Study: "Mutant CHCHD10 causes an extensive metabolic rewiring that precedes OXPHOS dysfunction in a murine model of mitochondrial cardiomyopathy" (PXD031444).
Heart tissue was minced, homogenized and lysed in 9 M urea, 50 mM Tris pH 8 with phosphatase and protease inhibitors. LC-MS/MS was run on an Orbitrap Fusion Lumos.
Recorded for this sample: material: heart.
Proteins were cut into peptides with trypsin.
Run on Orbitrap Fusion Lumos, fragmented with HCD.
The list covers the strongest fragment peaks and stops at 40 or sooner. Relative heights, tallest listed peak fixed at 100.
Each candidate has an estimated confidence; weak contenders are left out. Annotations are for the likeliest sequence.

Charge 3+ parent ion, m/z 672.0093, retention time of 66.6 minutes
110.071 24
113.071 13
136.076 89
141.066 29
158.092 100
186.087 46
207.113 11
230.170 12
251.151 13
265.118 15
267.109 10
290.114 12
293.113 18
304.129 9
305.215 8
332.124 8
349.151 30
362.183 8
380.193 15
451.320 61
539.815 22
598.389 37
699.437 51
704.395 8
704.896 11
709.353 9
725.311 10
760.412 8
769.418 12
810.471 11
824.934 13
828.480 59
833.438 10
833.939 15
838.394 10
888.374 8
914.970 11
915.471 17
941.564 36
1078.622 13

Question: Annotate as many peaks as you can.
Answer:
y1 +K(+304.21): 451.320
y2 +F: 598.389
y3 +T: 699.437
y4 +E: 828.480
y5 +L: 941.564
y6 +H: 1078.622
y6²⁺: 539.815
y9²⁺ +SLE: 704.395
y11²⁺ +EE: 833.438
y12²⁺ +Y: 914.970
b2 +NA: 186.087
b3 +Y: 349.151
y4-H2O: 810.471
b3-NH3: 332.124
a2: 158.092
HL internal: 251.151
YE-CO internal: 265.118
EH internal: 267.109
YE internal: 293.113
LEH-H2O internal: 362.183
LEH internal: 380.193
imm H: 110.071
imm Y: 136.076
intact tag: 305.215
y9²⁺+i: 704.896
y11²⁺+i: 833.939
y12²⁺+i: 915.471

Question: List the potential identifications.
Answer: NAYEESLEHLETFK(+304.21)
Reliability: 0.99

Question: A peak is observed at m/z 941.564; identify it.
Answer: It is y5 at m/z 941.564: the last 5 residues (LETFK), charge 1+.

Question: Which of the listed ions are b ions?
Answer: b2 and b3.

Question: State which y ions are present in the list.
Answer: y1, y2, y3, y4, y5, y6, y9, y11 and y12.